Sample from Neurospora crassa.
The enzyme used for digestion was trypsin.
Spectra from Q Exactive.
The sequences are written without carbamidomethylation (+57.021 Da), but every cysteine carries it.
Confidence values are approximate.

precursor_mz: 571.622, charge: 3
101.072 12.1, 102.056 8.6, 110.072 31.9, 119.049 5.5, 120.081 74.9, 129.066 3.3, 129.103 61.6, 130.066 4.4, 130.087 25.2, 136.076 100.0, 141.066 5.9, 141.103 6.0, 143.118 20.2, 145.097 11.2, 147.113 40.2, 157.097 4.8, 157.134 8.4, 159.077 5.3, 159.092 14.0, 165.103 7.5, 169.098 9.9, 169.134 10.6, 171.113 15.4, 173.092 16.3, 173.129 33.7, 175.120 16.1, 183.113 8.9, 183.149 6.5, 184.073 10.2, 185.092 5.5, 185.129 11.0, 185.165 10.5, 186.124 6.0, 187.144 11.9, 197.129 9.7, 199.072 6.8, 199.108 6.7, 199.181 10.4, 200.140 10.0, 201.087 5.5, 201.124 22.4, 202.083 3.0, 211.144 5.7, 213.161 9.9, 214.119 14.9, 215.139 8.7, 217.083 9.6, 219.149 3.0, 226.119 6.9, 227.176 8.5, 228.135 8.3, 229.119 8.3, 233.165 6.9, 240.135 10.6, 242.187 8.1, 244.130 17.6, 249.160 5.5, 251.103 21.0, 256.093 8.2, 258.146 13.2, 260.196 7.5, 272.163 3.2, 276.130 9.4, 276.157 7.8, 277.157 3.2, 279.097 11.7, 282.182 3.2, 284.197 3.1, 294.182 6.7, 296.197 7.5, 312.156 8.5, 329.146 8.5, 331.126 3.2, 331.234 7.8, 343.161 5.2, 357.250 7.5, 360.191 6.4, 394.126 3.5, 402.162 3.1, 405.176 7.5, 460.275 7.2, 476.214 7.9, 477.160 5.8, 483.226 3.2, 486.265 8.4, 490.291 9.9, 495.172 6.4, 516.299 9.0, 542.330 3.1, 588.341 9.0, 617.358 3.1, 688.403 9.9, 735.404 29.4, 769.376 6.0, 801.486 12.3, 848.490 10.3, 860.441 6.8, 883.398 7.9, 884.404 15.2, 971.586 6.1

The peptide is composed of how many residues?
16 amino acid residues.

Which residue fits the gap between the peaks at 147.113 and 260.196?
Spacing 113.083 -> leucine or isoleucine (L/I), residue mass 113.084.

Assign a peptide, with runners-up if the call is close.
VAGDSASNYLFQEALK [very strong]

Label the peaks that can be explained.
Q immonium 101.072, E immonium 102.056, F immonium 120.081, y1-18 129.103, y1-17 130.087, Y immonium 136.076, a2 143.118, y1 147.113, b2 171.113, a3 200.140, b3 228.135, y2-18 242.187, y2 260.196, internal QEA 329.146, internal AGDS 331.126, y3 331.234, b4 343.161, internal FQE 405.176, y4 460.275, internal FQEA 476.214, b6-18 483.226, y5 588.341, y6 735.404, y7 848.490